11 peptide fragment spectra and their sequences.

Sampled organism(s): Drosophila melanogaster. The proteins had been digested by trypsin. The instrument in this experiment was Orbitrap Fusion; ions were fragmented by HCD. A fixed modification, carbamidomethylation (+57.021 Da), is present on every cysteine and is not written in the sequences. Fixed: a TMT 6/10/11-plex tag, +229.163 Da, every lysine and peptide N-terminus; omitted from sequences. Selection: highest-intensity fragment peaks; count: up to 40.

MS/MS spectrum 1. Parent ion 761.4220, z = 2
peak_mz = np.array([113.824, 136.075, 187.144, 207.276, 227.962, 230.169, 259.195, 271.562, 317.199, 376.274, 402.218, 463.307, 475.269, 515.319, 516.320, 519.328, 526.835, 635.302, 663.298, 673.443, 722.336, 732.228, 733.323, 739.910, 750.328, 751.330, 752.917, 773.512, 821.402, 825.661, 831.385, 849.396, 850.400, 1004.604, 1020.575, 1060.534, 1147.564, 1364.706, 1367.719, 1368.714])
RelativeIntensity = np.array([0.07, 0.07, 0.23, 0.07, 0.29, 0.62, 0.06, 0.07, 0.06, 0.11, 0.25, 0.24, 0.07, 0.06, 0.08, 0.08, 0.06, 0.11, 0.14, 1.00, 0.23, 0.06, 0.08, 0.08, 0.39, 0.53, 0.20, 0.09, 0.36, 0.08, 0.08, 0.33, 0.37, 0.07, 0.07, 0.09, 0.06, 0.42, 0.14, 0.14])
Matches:
#1 GDTCSVPLSK	near certain
PTMs: only the fixed ones
Formula: C59[13C]8H114N14[15N]2O21S
Cleavages seen: 6 of 9
Order not fixed by the main ion series: G1-D2, T3-C4, P7-L8
Peak identities: 230.169 tag ion | 259.195 a_1 | 376.274 y_1 | 402.218 b_2 | 463.307 y_2 | 475.269 a_3 | 635.302 a_4 | 663.298 b_4 | 673.443 y_4 | 722.336 a_5 | 750.328 b_5 | 821.402 a_6 | 831.385 b_6-H2O | 849.396 b_6

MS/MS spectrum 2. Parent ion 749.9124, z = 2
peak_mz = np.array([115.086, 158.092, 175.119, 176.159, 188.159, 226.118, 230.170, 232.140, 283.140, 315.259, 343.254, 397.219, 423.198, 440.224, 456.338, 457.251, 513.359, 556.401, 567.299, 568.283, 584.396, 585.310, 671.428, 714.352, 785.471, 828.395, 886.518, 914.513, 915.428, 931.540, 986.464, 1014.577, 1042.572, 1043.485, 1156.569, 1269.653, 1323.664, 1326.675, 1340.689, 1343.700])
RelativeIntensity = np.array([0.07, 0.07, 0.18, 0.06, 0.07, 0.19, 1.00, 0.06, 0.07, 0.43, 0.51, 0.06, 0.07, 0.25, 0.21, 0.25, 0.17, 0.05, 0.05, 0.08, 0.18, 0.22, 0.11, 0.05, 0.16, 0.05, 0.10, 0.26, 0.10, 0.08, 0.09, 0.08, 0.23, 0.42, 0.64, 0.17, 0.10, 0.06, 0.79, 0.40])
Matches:
#1 ILGASNEQPQGR	near certain
PTMs: only the fixed ones
Formula: C60[13C]4H108N19[15N]O21
Cleavages seen: 10 of 11
Order not fixed by the main ion series: P9-Q10
Peak identities: 158.092 y_1-NH3 | 175.119 y_1 | 226.118 int(QP) | 230.170 tag ion | 232.140 y_2 | 283.140 int(PQG) | 315.259 a_1 | 343.254 b_1 | 440.224 y_4-NH3 | 456.338 b_2 | 457.251 y_4 | 513.359 b_3 | 556.401 a_4 | 568.283 y_5-NH3 | 584.396 b_4 | 585.310 y_5 | 671.428 b_5 | 714.352 y_6 | 785.471 b_6 | 828.395 y_7 | 886.518 a_7 | 914.513 b_7 | 915.428 y_8 | 986.464 y_9 | 1014.577 a_8 | 1042.572 b_8 | 1043.485 y_10 | 1156.569 y_11

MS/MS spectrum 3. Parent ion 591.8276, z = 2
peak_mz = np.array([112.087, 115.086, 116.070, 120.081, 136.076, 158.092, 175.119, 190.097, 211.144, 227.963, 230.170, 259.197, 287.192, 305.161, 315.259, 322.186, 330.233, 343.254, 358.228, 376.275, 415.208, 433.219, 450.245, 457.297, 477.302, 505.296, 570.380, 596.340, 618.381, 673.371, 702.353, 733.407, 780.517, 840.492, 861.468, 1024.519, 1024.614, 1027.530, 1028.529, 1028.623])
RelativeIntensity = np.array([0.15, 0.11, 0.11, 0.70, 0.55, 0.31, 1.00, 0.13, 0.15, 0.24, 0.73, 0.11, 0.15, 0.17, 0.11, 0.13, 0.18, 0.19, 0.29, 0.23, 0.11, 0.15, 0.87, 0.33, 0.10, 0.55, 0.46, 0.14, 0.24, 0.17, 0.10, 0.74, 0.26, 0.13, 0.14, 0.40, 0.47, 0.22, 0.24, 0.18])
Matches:
#1 GAFLDQFR	near certain
PTMs: only the fixed ones
Formula: C52[13C]4H84N13[15N]O14
Cleavages seen: 7 of 7
Order not fixed by the main ion series: none
Peak identities: 112.087 imm R-NH3 | 120.081 imm F | 158.092 y_1-NH3 | 175.119 y_1 | 230.170 tag ion | 259.197 a_1 | 287.192 b_1 | 305.161 y_2-NH3 | 322.186 y_2 | 330.233 a_2 | 358.228 b_2 | 433.219 y_3-NH3 | 450.245 y_3 | 477.302 a_3 | 505.296 b_3 | 618.381 b_4 | 733.407 b_5 | 861.468 b_6

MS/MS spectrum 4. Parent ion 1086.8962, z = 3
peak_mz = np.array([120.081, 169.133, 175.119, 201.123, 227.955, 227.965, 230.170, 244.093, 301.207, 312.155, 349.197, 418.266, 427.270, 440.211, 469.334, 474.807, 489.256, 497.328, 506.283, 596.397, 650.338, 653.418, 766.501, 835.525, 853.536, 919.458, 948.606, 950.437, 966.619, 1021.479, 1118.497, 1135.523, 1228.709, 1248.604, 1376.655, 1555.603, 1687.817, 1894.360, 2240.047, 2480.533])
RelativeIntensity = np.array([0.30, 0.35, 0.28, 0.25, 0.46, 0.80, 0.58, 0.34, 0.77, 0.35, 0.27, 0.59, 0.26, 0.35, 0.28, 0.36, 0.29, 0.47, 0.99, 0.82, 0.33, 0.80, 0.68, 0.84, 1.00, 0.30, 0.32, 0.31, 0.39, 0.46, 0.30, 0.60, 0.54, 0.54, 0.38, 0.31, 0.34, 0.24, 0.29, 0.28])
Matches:
#1 APVVGISIFDQAGSPVDQLNAGENGSPPHR	near certain
PTMs: only the fixed ones
Formula: C139[13C]4H225N40[15N]O46
Cleavages seen: 17 of 29
Order not fixed by the main ion series: P2-V3, F9-D10, Q11-S14, P15-D17, G22-N24, G25-S26, P27-H29
Peak identities: 120.081 imm F | 175.119 y_1 | 201.123 int(IS) | 230.170 tag ion | 244.093 int(DQ) | 301.207 b_1 | 312.155 int(PVD) | 440.211 int(PVDQ) | 469.334 a_3 | 489.256 y_4-NH3 | 497.328 b_3 | 506.283 y_4 | 596.397 b_4 | 650.338 y_6 | 653.418 b_5 | 766.501 b_6 | 835.525 b_7-H2O | 853.536 b_7 | 948.606 b_8-H2O | 950.437 y_9 | 966.619 b_8 | 1021.479 y_10 | 1118.497 y_11-NH3 | 1135.523 y_11 | 1228.709 b_10 | 1248.604 y_12 | 1376.655 y_13 | 1687.817 y_16

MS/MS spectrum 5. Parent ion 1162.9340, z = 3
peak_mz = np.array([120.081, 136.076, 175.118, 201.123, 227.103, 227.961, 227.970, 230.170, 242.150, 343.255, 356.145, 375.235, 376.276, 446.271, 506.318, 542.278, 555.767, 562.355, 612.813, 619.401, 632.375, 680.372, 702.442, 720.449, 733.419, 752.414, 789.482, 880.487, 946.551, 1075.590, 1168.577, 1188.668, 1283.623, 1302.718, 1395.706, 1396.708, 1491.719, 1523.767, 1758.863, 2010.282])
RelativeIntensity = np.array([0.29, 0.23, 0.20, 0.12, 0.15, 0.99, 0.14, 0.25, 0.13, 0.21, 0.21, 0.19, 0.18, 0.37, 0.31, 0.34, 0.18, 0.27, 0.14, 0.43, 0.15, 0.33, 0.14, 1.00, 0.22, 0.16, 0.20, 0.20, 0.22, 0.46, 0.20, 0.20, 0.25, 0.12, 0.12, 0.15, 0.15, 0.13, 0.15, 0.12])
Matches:
#1 LYITPEEINGLAGESFQLNCQFTSVASLR	near certain
PTMs: only the fixed ones
Formula: C152[13C]4H245N38[15N]O49S
Cleavages seen: 17 of 28
Order not fixed by the main ion series: P5-E6, G10-F16, L18-N19, C20-Q21, S24-V25, S27-L28
Peak identities: 120.081 imm F | 136.076 imm Y | 175.118 y_1 | 201.123 int(SL) | 227.103 int(PE) | 230.170 tag ion | 242.150 int(QL) | 343.255 b_1 | 356.145 int(PEE) | 375.235 y_3 | 446.271 y_4 | 506.318 b_2 | 619.401 b_3 | 632.375 y_6 | 702.442 b_4-H2O | 720.449 b_4 | 733.419 y_7 | 880.487 y_8 | 946.551 b_6 | 1075.590 b_7 | 1168.577 y_10 | 1188.668 b_8 | 1302.718 b_9 | 1395.706 y_12 | 1396.708 y_12 13C | 1523.767 y_13

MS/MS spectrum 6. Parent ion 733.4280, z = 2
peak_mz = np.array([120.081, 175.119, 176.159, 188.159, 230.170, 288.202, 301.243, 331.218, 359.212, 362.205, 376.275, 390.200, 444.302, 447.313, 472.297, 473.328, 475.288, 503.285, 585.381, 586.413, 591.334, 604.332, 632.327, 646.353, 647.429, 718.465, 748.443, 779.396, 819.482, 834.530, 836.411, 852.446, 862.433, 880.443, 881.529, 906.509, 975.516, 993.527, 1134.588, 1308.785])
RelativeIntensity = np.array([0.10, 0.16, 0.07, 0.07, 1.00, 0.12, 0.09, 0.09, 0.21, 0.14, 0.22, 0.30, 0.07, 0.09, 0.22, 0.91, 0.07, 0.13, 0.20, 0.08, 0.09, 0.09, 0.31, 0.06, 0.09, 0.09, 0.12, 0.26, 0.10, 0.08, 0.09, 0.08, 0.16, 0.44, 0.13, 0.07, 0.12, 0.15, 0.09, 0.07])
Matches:
#1 CLEFTIPK	near certain
PTMs: only the fixed ones
Formula: C62[13C]8H114N12[15N]2O17S
Cleavages seen: 7 of 7
Order not fixed by the main ion series: none
Peak identities: 120.081 imm F | 230.170 tag ion | 362.205 a_1 | 376.275 y_1 | 390.200 b_1 | 473.328 y_2 | 475.288 a_2 | 503.285 b_2 | 586.413 y_3 | 604.332 a_3 | 632.327 b_3 | 779.396 b_4 | 834.530 y_5 | 852.446 a_5 | 862.433 b_5-H2O | 880.443 b_5 | 975.516 b_6-H2O | 993.527 b_6

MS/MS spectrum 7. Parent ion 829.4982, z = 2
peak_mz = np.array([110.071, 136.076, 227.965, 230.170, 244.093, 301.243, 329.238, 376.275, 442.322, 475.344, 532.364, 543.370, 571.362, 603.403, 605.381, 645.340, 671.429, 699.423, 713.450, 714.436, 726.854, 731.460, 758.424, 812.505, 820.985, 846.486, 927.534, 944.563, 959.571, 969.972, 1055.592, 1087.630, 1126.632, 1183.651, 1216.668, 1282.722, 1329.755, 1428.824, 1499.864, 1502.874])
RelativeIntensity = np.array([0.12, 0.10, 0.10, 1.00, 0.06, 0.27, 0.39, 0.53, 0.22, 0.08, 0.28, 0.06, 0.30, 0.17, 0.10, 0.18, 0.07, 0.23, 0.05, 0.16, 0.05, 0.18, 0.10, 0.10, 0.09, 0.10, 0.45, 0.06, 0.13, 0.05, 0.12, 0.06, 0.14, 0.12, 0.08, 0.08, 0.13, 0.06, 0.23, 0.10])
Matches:
#1 VLEQLDQAGVK	near certain
PTMs: only the fixed ones
Formula: C68[13C]8H130N16[15N]2O22
Cleavages seen: 10 of 10
Order not fixed by the main ion series: none
Peak identities: 230.170 tag ion | 244.093 int(DQ) | 301.243 a_1 | 329.238 b_1 | 376.275 y_1 | 442.322 b_2 | 475.344 y_2 | 532.364 y_3 | 543.370 a_3 | 571.362 b_3 | 603.403 y_4 | 671.429 a_4 | 699.423 b_4 | 714.436 y_5-NH3 | 731.460 y_5 | 812.505 b_5 | 820.985 p-NH3(2+) | 846.486 y_6 | 927.534 b_6 | 959.571 y_7 | 1055.592 b_7 | 1087.630 y_8 | 1126.632 b_8 | 1183.651 b_9 | 1216.668 y_9 | 1282.722 b_10 | 1329.755 y_10

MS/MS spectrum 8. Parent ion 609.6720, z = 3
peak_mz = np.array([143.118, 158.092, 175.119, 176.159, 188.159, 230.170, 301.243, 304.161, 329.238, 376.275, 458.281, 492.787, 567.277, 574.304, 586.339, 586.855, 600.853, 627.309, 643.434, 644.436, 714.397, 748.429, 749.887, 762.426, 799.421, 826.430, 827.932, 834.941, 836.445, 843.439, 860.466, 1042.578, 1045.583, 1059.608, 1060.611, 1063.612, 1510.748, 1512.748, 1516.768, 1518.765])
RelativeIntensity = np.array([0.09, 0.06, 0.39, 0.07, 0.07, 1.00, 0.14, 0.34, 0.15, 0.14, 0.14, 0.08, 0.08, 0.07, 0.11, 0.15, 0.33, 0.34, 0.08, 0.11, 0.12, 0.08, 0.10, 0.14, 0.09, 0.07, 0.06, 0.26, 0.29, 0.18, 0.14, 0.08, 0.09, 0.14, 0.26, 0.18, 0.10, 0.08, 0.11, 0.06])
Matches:
#1 VEQQEKPPEER	near certain
PTMs: only the fixed ones
Formula: C73[13C]8H133N19[15N]2O26
Cleavages seen: 8 of 10
Order not fixed by the main ion series: P7-E9
Peak identities: 158.092 y_1-NH3 | 175.119 y_1 | 230.170 tag ion | 301.243 a_1 | 304.161 y_2 | 329.238 b_1 | 458.281 b_2 | 492.787 y_6(2+) | 586.339 b_3 | 600.853 b_6(2+) | 627.309 y_5 | 714.397 b_4 | 749.887 y_10(2+) | 762.426 b_9(2+) | 843.439 b_5

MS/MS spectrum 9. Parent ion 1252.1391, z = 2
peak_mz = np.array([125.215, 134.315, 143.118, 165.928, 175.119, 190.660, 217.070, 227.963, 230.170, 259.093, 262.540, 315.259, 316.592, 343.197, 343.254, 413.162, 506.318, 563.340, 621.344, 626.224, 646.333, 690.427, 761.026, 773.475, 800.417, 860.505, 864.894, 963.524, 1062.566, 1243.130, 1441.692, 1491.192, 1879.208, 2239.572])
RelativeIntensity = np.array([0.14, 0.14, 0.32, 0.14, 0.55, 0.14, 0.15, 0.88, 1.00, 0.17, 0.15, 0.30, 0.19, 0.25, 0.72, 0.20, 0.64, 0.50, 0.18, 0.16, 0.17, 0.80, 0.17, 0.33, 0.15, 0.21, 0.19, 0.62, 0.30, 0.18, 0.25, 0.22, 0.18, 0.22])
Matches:
#1 LYGPLSSDESFDSADFALLAR	very likely
PTMs: only the fixed ones
Formula: C110[13C]4H172N25[15N]O37
Cleavages seen: 9 of 20
Order not fixed by the main ion series: P4-L5, S7-D8, E9-D12, S13-D15, F16-A20
Peak identities: 175.119 y_1 | 230.170 tag ion | 315.259 a_1 | 343.254 b_1 | 506.318 b_2 | 563.340 b_3 | 690.427 y_6 | 773.475 b_5 | 860.505 b_6 | 963.524 y_9 | 1062.566 b_8 | 1243.130 p-H2O(2+) | 1441.692 y_13

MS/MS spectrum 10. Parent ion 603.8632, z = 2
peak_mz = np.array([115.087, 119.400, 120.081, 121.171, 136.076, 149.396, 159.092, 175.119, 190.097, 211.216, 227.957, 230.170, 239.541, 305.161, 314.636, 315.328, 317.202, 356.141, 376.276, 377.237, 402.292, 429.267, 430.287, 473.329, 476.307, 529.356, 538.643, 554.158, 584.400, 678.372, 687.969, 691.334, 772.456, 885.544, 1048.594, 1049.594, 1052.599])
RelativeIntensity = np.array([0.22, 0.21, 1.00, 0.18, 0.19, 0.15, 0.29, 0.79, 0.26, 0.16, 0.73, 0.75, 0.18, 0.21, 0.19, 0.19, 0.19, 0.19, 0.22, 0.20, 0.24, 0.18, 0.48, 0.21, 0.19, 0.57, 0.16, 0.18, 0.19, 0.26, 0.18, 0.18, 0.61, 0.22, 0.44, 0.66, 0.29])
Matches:
#1 SLVWGLFR	near certain
PTMs: only the fixed ones
Formula: C56[13C]4H92N13[15N]O12
Cleavages seen: 6 of 7
Order not fixed by the main ion series: W4-G5
Peak identities: 120.081 imm F | 159.092 imm W | 175.119 y_1 | 230.170 tag ion | 305.161 y_2-NH3 | 317.202 b_1 | 402.292 a_2 | 430.287 b_2 | 529.356 b_3 | 678.372 y_5 | 772.456 b_5 | 885.544 b_6

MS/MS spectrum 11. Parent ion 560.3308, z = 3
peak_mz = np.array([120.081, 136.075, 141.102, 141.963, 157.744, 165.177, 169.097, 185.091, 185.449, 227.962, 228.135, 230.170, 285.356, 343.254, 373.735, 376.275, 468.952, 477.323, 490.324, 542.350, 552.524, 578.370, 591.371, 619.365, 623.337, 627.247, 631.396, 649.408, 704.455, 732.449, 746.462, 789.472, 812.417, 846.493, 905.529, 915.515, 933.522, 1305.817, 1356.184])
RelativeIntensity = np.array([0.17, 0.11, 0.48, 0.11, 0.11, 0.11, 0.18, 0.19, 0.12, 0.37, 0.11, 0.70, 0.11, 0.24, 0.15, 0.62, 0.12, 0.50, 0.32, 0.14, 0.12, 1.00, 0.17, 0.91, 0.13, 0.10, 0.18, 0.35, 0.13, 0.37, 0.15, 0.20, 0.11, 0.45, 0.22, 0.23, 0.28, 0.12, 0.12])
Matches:
#1 LFEIGGSPATTK	near certain
PTMs: only the fixed ones
Formula: C71[13C]8H129N15[15N]2O22
Cleavages seen: 11 of 11
Order not fixed by the main ion series: none
Peak identities: 120.081 imm F | 141.102 int(PA-CO) | 169.097 int(PA) | 185.091 int(SP) | 228.135 int(IGG) | 230.170 tag ion | 343.254 b_1 | 373.735 y_5(2+) | 376.275 y_1 | 477.323 y_2 | 490.324 b_2 | 578.370 y_3 | 591.371 a_3 | 619.365 b_3 | 631.396 y_4-H2O | 649.408 y_4 | 704.455 a_4 | 732.449 b_4 | 746.462 y_5 | 789.472 b_5 | 846.493 b_6 | 905.529 a_7 | 915.515 b_7-H2O | 933.522 b_7